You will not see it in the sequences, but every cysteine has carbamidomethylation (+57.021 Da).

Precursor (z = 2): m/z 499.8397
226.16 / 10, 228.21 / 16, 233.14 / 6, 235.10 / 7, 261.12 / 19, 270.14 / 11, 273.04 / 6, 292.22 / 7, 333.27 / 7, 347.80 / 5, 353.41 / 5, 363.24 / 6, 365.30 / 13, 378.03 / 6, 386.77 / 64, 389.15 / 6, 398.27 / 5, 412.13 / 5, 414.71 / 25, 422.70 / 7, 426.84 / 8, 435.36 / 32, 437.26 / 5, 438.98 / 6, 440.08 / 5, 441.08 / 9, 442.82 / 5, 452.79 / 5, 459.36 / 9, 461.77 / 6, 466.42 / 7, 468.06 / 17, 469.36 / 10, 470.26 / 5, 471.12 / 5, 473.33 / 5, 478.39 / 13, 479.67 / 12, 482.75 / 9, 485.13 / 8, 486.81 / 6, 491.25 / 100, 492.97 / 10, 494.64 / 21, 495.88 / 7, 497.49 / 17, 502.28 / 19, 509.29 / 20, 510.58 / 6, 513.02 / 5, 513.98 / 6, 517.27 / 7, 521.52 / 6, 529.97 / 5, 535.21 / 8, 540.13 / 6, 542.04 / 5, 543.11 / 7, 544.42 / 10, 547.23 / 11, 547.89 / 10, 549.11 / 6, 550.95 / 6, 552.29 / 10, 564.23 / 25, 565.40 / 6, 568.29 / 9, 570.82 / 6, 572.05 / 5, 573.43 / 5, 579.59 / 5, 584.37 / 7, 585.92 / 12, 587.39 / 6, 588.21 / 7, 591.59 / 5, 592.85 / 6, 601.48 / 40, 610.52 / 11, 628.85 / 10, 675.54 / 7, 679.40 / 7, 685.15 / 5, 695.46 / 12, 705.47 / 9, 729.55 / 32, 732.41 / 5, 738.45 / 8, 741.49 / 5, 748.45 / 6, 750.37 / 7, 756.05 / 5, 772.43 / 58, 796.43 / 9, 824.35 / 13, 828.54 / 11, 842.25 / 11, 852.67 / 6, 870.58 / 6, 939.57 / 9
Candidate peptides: {"GLVKVIKNK": "99%"}
Chemical formula: C46H87N13O11
Precursor mass error: +0.0 ppm
Intensity explained: 27%
Backbone bonds with an ion: 7 of 8
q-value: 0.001
Protein's organism: Caenorhabditis elegans
Neutral mass: 997.665 Da
Fragment annotation:
mz,ion
491.25,precursor-H2O^2
601.48,y5
729.55,y6
502.28,y4
261.12,y2
497.49,b5
365.30,y6^2
828.54,y7
610.52,b6
270.14,b3
738.45,b7
584.37,y5-NH3
852.67,b8
389.15,y3
398.27,b4

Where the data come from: The sample analysed here came from Caenorhabditis elegans. Conditions of this sample: strain: N2; genotype: wild type; material: whole worms; time: young adult; extract: amyloid enrichment (water-recovered, NaCl-precipitated insoluble fraction). The enzyme used for digestion was trypsin. Precursors were fragmented using HCD; instrument: Orbitrap Fusion Lumos. Expect fragment mass errors of up to 0.5 m/z.